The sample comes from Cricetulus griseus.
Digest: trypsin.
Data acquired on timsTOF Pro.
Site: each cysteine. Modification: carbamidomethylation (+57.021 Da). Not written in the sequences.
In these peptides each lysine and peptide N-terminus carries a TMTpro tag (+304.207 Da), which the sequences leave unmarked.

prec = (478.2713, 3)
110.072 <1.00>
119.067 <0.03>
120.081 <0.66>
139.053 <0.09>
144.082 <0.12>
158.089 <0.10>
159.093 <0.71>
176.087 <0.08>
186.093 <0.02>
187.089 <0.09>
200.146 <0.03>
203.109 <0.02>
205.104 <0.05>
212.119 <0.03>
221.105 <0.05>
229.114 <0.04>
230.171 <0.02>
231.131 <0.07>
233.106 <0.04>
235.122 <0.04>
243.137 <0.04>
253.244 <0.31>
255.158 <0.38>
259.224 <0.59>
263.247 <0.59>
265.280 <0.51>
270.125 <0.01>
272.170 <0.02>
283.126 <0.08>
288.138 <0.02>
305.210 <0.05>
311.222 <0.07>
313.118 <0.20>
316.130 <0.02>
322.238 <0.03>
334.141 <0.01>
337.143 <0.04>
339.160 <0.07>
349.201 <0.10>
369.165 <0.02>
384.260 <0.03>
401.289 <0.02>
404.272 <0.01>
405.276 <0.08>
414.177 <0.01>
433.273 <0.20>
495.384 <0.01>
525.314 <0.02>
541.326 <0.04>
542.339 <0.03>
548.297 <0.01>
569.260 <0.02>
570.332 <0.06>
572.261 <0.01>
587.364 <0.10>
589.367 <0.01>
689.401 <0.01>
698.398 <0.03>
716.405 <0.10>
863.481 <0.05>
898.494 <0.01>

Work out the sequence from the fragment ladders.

The precursor m/z of 478.2713 at charge 3+ translates to a neutral mass of 1431.792 Da.

Series: y; read from: C-terminus; start: water plus a proton (19.018):
y ion 401.289: +382.271 = a stretch of undetermined residues
y ion 587.364: +186.075 = W
y ion 716.405: +129.041 = E
y ion 863.481: +147.076 = F
Last y ion to whole peptide (MH+): 569.32 = maybe H + Q, after taking off the terminal +304.21; order not shown

b ladder, starting at 1.007 for a proton, read from the N-terminus:
b1 433.273: +432.266 = Q with the terminal +304.21
b2 570.332: +137.059 = H

These steps get as far as QHFEW<382.271>, leaving the gaps open.

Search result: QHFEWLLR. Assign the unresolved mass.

382.271 = LLR (calculated 382.269)
The whole peptide comes to 1431.795 Da, against 1431.792 measured.

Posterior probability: 95%
Identified fragments:
ion	m/z
immonium H	110.072
immonium F	120.081
immonium W	159.093
int EW	316.130
y3-NH3	384.260
y3	401.289
a1	405.276
int HFE	414.177
b1	433.273
a2	542.339
b2	570.332
y4	587.364
a3	689.401
y5-H2O	698.398
y5	716.405
y6	863.481